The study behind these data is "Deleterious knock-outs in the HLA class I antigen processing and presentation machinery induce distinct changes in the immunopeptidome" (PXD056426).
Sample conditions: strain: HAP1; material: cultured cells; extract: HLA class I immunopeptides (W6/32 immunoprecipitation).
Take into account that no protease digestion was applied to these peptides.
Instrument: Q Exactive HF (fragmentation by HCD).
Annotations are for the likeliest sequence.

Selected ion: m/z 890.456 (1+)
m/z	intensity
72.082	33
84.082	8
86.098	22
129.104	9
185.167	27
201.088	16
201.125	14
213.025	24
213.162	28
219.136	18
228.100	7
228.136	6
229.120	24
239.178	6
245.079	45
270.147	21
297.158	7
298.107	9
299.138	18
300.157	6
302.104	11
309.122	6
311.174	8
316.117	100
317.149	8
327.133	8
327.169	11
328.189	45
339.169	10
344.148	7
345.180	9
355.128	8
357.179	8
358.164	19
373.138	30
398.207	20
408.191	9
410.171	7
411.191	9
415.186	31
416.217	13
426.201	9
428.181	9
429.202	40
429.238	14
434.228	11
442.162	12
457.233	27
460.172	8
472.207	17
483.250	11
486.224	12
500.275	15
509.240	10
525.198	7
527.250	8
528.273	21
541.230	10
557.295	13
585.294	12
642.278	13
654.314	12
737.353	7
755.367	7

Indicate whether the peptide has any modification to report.
None.

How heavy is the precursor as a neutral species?
Neutral mass: 889.449 Da; formula: (m/z − 1.00728) × 1.

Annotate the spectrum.
y2: 219.136
y5: 434.228
b2: 213.162
b3: 328.189
b4: 457.233
b5: 528.273
b6: 585.294
y2-H2O: 201.125
y4-H2O: 345.180
y5-H2O: 416.217
b7-H2O: 654.314
b8-H2O: 755.367
a2: 185.167
a4: 429.238
a5: 500.275
a6: 557.295
DEA-H2O internal: 298.107
DEA internal: 316.117
AGST internal: 317.149
LDE internal: 358.164
DEAG internal: 373.138
LDEA internal: 429.202
immonium V: 72.082
immonium L/I: 86.098

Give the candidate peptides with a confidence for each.
VLDEAGSTV, 0.99